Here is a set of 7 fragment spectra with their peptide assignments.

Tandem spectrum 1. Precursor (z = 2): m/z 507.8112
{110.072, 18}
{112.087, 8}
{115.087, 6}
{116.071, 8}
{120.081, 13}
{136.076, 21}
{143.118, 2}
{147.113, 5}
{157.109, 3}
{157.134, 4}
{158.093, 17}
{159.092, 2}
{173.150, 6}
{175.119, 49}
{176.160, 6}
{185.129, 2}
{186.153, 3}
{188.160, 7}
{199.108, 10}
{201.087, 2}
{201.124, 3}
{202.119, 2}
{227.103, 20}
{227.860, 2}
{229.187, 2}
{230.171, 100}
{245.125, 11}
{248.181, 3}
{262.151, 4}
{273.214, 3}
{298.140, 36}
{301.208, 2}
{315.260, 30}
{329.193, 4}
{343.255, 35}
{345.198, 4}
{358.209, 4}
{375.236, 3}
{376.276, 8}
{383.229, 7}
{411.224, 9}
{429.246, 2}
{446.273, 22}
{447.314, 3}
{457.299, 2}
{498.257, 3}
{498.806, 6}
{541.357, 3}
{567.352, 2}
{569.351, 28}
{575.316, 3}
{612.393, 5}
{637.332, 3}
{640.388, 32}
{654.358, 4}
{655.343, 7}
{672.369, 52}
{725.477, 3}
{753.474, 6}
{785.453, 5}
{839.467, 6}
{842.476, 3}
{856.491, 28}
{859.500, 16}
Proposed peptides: {"(tmt)-LPEALSR": 0.99}
Assignments: 112.087 [immonium R-NH3] | 157.109 [y_1-H2O] | 157.134 [internal-AL-CO] | 158.093 [y_1-NH3] | 175.119 [y_1] | 185.129 [internal-AL] | 199.108 [internal-PE-CO] | 201.087 [internal-EA] | 201.124 [internal-LS] | 227.103 [internal-PE] | 230.171 [tag ion] | 245.125 [y_2-NH3] | 262.151 [y_2] | 298.140 [internal-PEA] | 315.260 [a_1] | 343.255 [b_1] | 358.209 [y_3-NH3] | 375.236 [y_3] | 411.224 [internal-PEAL] | 429.246 [y_4-NH3] | 446.273 [y_4] | 498.257 [internal-PEALS] | 498.806 [prec-H2O++] | 541.357 [a_3] | 569.351 [b_3] | 575.316 [y_5] | 612.393 [a_4] | 640.388 [b_4] | 654.358 [y_6-H2O] | 655.343 [y_6-NH3] | 672.369 [y_6] | 725.477 [a_5] | 753.474 [b_5]

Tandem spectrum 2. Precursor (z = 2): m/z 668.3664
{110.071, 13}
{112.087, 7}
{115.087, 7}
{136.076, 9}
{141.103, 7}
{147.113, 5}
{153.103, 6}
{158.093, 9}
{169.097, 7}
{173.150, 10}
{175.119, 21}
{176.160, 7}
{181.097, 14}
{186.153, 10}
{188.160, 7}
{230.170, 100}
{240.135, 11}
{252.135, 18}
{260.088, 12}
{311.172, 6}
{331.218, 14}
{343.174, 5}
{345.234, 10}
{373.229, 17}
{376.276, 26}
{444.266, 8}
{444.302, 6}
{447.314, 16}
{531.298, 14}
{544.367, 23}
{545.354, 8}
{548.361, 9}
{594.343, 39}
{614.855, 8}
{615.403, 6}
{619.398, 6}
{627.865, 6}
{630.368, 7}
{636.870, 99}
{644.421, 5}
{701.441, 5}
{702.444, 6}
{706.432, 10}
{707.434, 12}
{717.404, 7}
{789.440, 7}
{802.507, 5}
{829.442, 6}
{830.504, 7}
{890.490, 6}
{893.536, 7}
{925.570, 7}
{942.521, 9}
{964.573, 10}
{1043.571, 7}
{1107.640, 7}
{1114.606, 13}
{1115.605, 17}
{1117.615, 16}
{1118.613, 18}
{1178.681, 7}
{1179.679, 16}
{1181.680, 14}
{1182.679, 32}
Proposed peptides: {"(tmt)-TLTVGQM(ox)QGR": 0.90}
Assignments: 112.087 [immonium R-NH3] | 158.093 [y_1-NH3] | 175.119 [y_1] | 230.170 [tag ion] | 331.218 [b_1] | 343.174 [y_3-NH3] | 444.302 [b_2] | 545.354 [b_3] | 644.421 [b_4] | 701.441 [b_5]

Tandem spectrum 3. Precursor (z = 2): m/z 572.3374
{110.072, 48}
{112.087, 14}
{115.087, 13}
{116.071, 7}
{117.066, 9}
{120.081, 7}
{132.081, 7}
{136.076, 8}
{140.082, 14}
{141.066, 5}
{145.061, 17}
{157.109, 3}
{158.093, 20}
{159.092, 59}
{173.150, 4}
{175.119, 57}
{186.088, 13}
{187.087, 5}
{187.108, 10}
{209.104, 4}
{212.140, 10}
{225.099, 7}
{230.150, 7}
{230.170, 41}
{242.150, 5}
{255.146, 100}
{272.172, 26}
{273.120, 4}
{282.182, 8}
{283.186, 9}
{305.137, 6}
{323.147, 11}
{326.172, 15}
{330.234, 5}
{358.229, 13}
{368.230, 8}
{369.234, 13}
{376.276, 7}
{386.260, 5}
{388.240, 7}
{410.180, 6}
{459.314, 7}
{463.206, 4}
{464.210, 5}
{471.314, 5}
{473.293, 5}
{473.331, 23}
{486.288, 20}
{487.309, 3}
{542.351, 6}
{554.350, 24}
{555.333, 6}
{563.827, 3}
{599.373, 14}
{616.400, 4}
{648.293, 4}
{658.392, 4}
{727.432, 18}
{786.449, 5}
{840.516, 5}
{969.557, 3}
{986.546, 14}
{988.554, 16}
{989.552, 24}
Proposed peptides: {"(tmt)-QQLQLER": 0.99}
Assignments: 112.087 [immonium R-NH3] | 157.109 [y_1-H2O] | 158.093 [y_1-NH3] | 175.119 [y_1] | 230.170 [tag ion] | 330.234 [a_1] | 358.229 [b_1] | 486.288 [b_2] | 563.827 [prec-NH3++] | 599.373 [b_3] | 658.392 [y_5] | 727.432 [b_4] | 786.449 [y_6] | 840.516 [b_5] | 969.557 [b_6]

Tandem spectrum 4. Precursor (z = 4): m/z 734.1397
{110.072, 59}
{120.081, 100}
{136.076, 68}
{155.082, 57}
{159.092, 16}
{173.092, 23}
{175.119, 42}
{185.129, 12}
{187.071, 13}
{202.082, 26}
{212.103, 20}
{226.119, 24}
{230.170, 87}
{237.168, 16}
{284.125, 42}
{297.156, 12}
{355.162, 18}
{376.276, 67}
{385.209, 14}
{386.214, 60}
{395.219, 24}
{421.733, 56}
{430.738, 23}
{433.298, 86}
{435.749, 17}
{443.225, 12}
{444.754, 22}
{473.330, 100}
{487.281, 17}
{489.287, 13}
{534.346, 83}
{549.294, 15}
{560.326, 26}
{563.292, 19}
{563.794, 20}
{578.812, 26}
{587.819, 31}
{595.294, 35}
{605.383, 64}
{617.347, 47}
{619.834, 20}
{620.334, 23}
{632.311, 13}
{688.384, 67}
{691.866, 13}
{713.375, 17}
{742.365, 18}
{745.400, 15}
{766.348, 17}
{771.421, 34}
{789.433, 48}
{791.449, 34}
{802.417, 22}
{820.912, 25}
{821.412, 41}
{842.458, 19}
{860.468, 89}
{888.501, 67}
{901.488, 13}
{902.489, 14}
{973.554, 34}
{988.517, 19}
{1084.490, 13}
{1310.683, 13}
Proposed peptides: {"(tmt)-ATSAGATALNSAATALLSDEPGEATGK(tmt)": 0.99}
Assignments: 230.170 [tag ion] | 284.125 [internal-EPG] | 355.162 [internal-PGEA] | 376.276 [y_1] | 433.298 [y_2] | 435.749 [y_7-H2O++] | 444.754 [y_7++] | 489.287 [b_3] | 534.346 [y_3] | 560.326 [b_4] | 605.383 [y_4] | 617.347 [b_5] | 688.384 [b_6] | 771.421 [b_7-H2O] | 789.433 [b_7] | 791.449 [y_6] | 842.458 [b_8-H2O] | 860.468 [b_8] | 888.501 [y_7] | 973.554 [b_9]

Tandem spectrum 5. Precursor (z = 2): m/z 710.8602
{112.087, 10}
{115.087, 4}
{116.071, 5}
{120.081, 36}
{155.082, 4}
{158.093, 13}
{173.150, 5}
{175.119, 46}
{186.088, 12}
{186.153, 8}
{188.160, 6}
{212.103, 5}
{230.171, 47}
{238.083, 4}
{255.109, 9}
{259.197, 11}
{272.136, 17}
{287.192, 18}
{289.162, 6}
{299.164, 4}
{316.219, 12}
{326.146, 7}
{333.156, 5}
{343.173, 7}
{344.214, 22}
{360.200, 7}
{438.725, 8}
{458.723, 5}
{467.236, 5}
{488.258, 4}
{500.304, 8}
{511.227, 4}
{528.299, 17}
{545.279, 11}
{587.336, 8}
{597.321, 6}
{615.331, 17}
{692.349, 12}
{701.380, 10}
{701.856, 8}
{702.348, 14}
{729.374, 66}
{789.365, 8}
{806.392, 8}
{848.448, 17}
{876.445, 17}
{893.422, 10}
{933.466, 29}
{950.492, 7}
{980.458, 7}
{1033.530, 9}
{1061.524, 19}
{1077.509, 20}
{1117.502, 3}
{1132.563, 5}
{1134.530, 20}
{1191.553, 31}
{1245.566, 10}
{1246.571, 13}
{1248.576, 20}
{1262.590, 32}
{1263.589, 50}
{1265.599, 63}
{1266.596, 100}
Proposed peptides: {"(tmt)-GGPSSNFGQANR": 0.99}
Assignments: 112.087 [immonium R-NH3] | 120.081 [immonium F] | 155.082 [internal-GP] | 158.093 [y_1-NH3] | 175.119 [y_1] | 186.088 [internal-GQ] | 230.171 [tag ion] | 259.197 [a_1] | 272.136 [y_2-NH3] | 287.192 [b_1] | 289.162 [y_2] | 316.219 [a_2] | 333.156 [internal-FGQ] | 343.173 [y_3-NH3] | 344.214 [b_2] | 360.200 [y_3] | 488.258 [y_4] | 500.304 [a_4] | 528.299 [b_4] | 545.279 [y_5] | 587.336 [a_5] | 597.321 [b_5-H2O] | 615.331 [b_5] | 692.349 [y_6] | 701.380 [a_6] | 701.856 [prec-H2O++] | 702.348 [prec-NH3++] | 729.374 [b_6] | 789.365 [y_7-NH3] | 806.392 [y_7] | 848.448 [a_7] | 876.445 [b_7] | 893.422 [y_8] | 933.466 [b_8] | 980.458 [y_9] | 1033.530 [a_9] | 1061.524 [b_9] | 1077.509 [y_10] | 1117.502 [y_11-NH3] | 1132.563 [b_10] | 1134.530 [y_11]

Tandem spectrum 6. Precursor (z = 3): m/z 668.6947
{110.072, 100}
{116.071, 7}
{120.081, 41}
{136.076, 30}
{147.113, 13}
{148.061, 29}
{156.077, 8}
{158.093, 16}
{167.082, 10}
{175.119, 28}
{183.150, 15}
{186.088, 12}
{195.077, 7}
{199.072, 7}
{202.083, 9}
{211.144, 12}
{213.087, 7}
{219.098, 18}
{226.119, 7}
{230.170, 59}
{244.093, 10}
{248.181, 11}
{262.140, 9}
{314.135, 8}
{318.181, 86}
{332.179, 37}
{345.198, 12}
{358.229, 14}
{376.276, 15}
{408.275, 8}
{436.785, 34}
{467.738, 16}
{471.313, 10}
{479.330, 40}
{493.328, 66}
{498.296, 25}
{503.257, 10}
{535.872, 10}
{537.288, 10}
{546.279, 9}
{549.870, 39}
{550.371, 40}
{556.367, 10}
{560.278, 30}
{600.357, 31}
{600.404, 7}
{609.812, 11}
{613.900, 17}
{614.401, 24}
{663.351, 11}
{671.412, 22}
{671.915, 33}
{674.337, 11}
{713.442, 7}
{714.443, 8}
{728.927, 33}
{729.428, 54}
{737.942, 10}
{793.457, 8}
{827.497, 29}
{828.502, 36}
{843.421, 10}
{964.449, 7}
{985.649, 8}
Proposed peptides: {"(tmt)-DK(tmt)LGLLQDDQSNAE": 0.99}
Assignments: 148.061 [y_1] | 219.098 [y_2] | 230.170 [tag ion] | 345.198 [b_1] | 408.275 [b_3++] | 436.785 [b_4++] | 493.328 [b_5++] | 549.870 [b_6++] | 550.371 [b_6++ 13C] | 613.900 [b_7++] | 614.401 [b_7++ 13C] | 671.412 [b_8++] | 671.915 [b_8++ 13C] | 728.927 [b_9++] | 729.428 [b_9++ 13C] | 985.649 [b_5]

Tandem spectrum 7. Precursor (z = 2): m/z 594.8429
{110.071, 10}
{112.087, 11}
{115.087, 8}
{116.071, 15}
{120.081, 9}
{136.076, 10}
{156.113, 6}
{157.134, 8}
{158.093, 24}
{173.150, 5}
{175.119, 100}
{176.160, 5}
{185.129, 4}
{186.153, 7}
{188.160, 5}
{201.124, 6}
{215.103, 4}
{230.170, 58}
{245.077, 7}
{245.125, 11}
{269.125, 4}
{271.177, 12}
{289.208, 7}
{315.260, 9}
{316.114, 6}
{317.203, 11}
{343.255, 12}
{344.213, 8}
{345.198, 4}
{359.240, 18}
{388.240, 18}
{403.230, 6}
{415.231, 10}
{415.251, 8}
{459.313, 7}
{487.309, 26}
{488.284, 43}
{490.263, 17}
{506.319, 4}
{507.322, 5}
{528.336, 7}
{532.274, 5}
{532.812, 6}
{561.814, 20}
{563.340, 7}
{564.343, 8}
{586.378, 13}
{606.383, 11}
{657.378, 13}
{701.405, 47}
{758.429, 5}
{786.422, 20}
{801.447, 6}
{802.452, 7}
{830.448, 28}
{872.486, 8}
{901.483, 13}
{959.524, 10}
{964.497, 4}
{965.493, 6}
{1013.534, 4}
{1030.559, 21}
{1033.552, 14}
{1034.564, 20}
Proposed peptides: {"(tmt)-SAVVDEAIR": 0.99}
Assignments: 112.087 [immonium R-NH3] | 157.134 [internal-AI-CO] | 158.093 [y_1-NH3] | 175.119 [y_1] | 185.129 [internal-AI] | 215.103 [internal-VD] | 230.170 [tag ion] | 245.077 [internal-DE] | 271.177 [y_2-NH3] | 289.208 [a_1] | 316.114 [internal-DEA] | 317.203 [b_1] | 359.240 [y_3] | 388.240 [b_2] | 459.313 [a_3] | 487.309 [b_3] | 488.284 [y_4] | 586.378 [b_4] | 701.405 [b_5] | 801.447 [y_7] | 802.452 [a_6] | 830.448 [b_6] | 872.486 [y_8] | 901.483 [b_7]

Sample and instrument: The analysed material came from Drosophila melanogaster. Recorded for this sample: extract: iPOND streptavidin pull-down of EdU-labelled nascent chromatin; multiplexed conditions: EdU pulse and thymidine chase replicates. Protein cleavage by trypsin. MS/MS fragmentation: HCD.